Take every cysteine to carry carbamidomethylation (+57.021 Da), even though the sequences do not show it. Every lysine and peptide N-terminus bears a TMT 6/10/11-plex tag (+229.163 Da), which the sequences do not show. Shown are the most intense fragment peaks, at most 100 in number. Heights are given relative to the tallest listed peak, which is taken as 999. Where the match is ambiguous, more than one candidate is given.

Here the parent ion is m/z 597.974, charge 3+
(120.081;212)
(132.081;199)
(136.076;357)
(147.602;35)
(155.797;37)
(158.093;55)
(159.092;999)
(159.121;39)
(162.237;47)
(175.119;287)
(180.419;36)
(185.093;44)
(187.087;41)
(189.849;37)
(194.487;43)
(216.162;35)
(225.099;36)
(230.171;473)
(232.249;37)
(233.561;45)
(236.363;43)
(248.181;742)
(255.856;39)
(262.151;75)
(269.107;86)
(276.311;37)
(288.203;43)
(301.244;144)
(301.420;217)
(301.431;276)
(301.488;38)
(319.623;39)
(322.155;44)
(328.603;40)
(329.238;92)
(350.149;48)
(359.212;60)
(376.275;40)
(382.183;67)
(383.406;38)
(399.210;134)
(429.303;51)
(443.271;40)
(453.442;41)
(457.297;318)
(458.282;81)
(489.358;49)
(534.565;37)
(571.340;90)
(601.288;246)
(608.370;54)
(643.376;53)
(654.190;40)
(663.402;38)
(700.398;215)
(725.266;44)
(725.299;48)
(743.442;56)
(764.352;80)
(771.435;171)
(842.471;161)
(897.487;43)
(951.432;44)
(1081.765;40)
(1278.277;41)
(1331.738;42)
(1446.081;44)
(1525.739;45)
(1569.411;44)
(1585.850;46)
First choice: VQWGAAWYAMHSR [near certain]
Mods: only the fixed ones | Molecular formula: C80[13C]4H119N22[15N]O19S | Matched intensity: 55% | Backbone bonds with an ion: 11 of 12 | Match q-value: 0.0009 | Measured neutral mass: 1790.900 Da | Order taken from the database: A9-M10
Labelled peaks:
| m/z | ion |
|---|---|
| 136.076 | immonium Y |
| 158.093 | y1-NH3 |
| 159.092 | immonium W |
| 175.119 | y1 |
| 225.099 | internal HS |
| 230.171 | tag ion |
| 262.151 | y2 |
| 269.107 | internal MH |
| 301.244 | a1 |
| 322.155 | internal WY-CO |
| 329.238 | b1 |
| 350.149 | internal WY |
| 382.183 | y3-NH3 |
| 399.210 | y3 |
| 429.303 | a2 |
| 457.297 | b2 |
| 601.288 | y5 |
| 643.376 | b3 |
| 700.398 | b4 |
| 743.442 | a5 |
| 764.352 | y6 |
| 771.435 | b5 |
| 842.471 | b6 |

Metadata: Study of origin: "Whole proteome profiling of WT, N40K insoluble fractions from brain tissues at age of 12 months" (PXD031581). Taxonomy: Mus musculus. Conditions of this sample: run type: fraction series; material: hippocampus; time: 12 months of age; extract: RIPA-insoluble fraction (8 M urea, 2% SDS); tmt mix: wild type and N40K transgenic; fraction: 36. Digested with trypsin. Spectra from Q Exactive HF, fragmentation method HCD.